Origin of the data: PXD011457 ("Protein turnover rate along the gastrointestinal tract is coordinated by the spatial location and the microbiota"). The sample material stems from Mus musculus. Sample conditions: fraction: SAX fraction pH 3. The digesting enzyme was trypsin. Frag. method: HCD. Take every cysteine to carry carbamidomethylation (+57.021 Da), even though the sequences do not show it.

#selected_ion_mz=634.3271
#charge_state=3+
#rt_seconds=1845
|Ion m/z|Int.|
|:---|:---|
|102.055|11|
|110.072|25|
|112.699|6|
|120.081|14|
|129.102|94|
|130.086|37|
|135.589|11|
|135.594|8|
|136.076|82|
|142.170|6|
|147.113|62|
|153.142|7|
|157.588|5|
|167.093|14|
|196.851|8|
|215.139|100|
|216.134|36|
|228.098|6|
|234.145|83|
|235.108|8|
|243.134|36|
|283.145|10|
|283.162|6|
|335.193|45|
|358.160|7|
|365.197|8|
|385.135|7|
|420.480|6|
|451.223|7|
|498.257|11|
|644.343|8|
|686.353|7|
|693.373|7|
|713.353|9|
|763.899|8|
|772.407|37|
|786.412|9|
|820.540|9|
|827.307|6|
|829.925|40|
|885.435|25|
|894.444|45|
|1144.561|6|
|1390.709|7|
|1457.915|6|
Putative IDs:
* IEDGTVKREDIFYTSK (prob. 0.99)
Mods: none | Chemical formula: C84H133N21O29 | Calculated monoisotopic mass: 1899.9578 Da | Mass error: +0.9 ppm | Bond coverage: 8 of 15 | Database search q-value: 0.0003
Peak annotations:
a2: 215.139
y1-H2O: 129.102
y2: 234.145
Imm-Y: 136.076
y1: 147.113
y3: 335.193
y15^2: 894.444
y14^2: 829.925
y1-NH3: 130.086
y13^2: 772.407
y2-H2O: 216.134
b2: 243.134
y15-H2O^2: 885.435
Imm-F: 120.081
Imm-E: 102.055
y4: 498.257
y13-NH3^2: 763.899
y11^2: 693.373
b3: 358.160